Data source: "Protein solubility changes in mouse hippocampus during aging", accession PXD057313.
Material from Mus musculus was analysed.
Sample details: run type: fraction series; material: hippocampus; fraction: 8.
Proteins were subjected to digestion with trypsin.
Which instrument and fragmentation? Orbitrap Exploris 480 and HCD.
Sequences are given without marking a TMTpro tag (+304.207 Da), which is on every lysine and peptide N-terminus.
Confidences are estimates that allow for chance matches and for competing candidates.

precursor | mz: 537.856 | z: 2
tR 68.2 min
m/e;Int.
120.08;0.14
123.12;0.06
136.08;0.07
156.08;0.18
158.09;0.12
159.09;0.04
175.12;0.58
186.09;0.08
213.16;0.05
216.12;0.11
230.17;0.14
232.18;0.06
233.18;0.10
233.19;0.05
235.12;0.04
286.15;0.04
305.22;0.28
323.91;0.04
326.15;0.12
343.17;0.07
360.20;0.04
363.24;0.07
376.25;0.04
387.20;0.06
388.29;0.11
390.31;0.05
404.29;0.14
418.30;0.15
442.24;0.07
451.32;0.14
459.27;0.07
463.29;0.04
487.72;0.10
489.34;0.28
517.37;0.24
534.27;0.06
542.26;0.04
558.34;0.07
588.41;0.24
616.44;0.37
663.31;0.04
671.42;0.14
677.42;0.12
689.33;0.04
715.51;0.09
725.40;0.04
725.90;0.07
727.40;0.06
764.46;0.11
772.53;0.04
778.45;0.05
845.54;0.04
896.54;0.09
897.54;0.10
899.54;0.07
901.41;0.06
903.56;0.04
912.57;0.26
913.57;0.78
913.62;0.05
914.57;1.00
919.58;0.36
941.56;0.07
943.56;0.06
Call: VLVVGQR 99%
Modifications: only the fixed ones | Molecular formula: C42[13C]7H88N12[15N]2O12 | Monoisotopic mass: 1073.6882 Da | Share of listed intensity explained: 28%
Peak assignments: y1 (175.12), y3 (360.20), y4 (459.27), y5 (558.34), y6 (671.42), b1 (404.29), b2 (517.37), b3 (616.44), b4 (715.51), b5 (772.53), y1-NH3 (158.09), y2-NH3 (286.15), y3-NH3 (343.17), y4-NH3 (442.24), whole tag (305.22)